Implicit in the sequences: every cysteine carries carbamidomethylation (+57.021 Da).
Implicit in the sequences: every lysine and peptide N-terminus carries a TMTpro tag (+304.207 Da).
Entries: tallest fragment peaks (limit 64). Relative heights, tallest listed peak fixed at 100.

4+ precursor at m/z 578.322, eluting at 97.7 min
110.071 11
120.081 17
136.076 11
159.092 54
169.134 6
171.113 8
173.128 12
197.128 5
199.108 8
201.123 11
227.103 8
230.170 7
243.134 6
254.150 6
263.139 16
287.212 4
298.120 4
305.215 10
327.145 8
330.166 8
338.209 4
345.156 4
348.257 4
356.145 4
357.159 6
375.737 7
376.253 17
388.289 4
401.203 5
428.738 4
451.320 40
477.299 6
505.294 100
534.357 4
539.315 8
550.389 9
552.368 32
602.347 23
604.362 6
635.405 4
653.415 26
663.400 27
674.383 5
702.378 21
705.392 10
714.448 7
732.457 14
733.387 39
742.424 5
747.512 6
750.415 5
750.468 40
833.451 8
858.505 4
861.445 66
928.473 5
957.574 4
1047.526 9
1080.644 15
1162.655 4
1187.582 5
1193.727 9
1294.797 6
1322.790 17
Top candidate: AEPMQWASLELPTTK
Estimated confidence: 0.99
Mods: only the fixed ones
Molecular formula: C92[13C]14H170N20[15N]4O30S
Explained intensity: 70%
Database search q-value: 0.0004
Protein match: Cysteine and histidine-rich domain-containing protein 1 (Chordc1, D4A4T9)
Position in protein: 307-321
Taxon: Rattus norvegicus
What each peak is: 159.092 [imm. W] | 171.113 [PT-28 internal] | 173.128 [SL-28 internal] | 199.108 [PT internal] | 201.123 [SL internal] | 227.103 [EP internal] | 243.134 [LE internal] | 305.215 [whole tag] | 327.145 [WAS-18 internal] | 330.166 [SLE internal] | 345.156 [WAS internal] | 348.257 [a1] | 357.159 [PMQ internal] | 375.737 [y4^2] | 376.253 [b1] | 401.203 [ASLE internal] | 451.320 [y1] | 477.299 [a2] | 505.294 [b2] | 534.357 [y2-18] | 552.368 [y2] | 602.347 [b3] | 635.405 [y3-18] | 653.415 [y3] | 705.392 [a4] | 732.457 [y4-18] | 733.387 [b4] | 750.468 [y4] | 833.451 [a5] | 861.445 [b5] | 1047.526 [b6] | 1187.582 [b8-18]

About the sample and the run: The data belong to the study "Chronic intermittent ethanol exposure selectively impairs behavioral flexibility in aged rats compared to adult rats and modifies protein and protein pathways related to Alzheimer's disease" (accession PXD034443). Sample source (organism): Rattus norvegicus. Sample conditions: material: hippocampus; time: young adult (8 weeks old at start); tmt mix: ethanol gavage and water gavage rats; fraction: 7. Proteolysis: trypsin. For these measurements the instrument was Q Exactive HF.